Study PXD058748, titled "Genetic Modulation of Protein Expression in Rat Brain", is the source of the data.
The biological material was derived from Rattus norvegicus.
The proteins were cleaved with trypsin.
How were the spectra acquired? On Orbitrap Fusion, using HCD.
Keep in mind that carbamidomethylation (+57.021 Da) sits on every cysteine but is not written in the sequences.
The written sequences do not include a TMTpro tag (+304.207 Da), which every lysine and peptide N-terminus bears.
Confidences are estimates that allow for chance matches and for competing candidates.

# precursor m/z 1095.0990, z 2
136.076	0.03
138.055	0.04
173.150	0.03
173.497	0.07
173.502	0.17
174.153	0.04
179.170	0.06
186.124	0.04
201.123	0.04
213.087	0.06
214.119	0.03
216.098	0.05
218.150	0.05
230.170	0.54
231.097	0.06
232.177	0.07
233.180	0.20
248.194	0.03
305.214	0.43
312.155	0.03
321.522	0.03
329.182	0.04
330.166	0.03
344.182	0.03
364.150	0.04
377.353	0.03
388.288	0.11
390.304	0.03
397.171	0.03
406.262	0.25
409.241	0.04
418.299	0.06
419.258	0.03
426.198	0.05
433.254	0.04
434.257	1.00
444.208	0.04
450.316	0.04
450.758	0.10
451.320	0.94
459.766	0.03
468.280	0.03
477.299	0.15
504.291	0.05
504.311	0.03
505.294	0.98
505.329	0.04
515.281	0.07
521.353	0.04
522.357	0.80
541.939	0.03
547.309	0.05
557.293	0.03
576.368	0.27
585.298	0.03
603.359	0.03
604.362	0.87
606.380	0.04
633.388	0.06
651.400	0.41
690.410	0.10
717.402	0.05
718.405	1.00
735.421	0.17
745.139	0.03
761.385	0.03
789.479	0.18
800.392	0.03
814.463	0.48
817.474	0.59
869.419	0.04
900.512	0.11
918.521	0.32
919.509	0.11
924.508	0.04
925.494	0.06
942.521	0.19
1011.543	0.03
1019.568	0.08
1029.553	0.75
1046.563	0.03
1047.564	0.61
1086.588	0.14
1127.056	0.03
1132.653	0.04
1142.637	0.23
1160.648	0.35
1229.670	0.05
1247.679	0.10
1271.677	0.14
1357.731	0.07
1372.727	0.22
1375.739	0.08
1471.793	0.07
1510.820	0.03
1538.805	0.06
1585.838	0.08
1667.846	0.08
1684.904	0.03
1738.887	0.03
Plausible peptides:
* EAVNVTEISQYEAK: 0.99
Modified residues: only the fixed ones
Mass error: -1.7 ppm
Intensity explained: 82%
Cleavages seen: 13 of 13
Source protein: Family with sequence similarity 169, member A (Fam169a, A0A8I6G2A6)
Annotation: 136.08 immonium Y | 186.12 int VN-CO | 201.12 int VT | 213.09 int TE-H2O | 214.12 int VN | 216.10 int SQ | 231.10 int TE | 305.21 intact tag | 312.16 int VTE-H2O | 329.18 int ISQ | 330.17 int VTE | 344.18 int TEI | 364.15 int YEA | 406.26 a1 | 434.26 b1 | 444.21 int NVTE | 451.32 y1 | 477.30 a2 | 505.29 b2 | 505.33 y2-NH3 | 522.36 y2 | 576.37 a3 | 604.36 b3 | 633.39 y3-H2O | 651.40 y3 | 690.41 a4 | 718.41 b4 | 789.48 a5 | 814.46 y4 | 817.47 b5 | 900.51 b6-H2O | 918.52 b6 | 924.51 y5-H2O | 925.49 y5-NH3 | 942.52 y5 | 1011.54 y6-H2O | 1019.57 a7 | 1029.55 y6 | 1047.56 b7 | 1086.59 precursor-NH3(2+) | 1132.65 a8 | 1142.64 y7 | 1160.65 b8 | 1229.67 b9-H2O | 1247.68 b9 | 1271.68 y8 | 1357.73 b10-H2O | 1372.73 y9 | 1375.74 b10 | 1471.79 y10 | 1538.81 b11 | 1585.84 y11 | 1667.85 b12 | 1684.90 y12 | 1738.89 b13